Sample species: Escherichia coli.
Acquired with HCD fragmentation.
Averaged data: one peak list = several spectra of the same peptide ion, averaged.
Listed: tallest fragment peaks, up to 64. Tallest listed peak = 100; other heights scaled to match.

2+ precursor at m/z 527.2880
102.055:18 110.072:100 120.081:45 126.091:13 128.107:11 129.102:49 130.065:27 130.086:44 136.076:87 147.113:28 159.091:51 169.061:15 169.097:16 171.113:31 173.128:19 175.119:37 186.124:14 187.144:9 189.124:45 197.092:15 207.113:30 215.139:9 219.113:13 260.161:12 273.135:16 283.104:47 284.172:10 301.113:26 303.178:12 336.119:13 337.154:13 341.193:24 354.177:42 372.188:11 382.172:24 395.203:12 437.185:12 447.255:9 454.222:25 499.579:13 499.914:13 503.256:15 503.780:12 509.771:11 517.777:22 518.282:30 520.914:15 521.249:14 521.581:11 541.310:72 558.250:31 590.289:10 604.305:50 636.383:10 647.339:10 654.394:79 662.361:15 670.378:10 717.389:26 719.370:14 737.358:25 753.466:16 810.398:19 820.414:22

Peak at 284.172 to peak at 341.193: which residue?
Peak-to-peak difference 57.021; matches glycine (G), residue mass 57.021.

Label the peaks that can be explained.
imm(H) 110.07
y6 654.39
y5 541.31
y1-H2O 129.10
b3-H2O 283.10
y1-NH3 130.09
precursor-H2O++ 518.28
y1 147.11
b3 301.11
b4-H2O 382.17
y3 341.19
a1 102.06
y7 753.47
b2-H2O 169.06
internal SIGH 395.20
y2 284.17
y6-H2O 636.38

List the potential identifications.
{"EGNVLSIGHK": 0.99}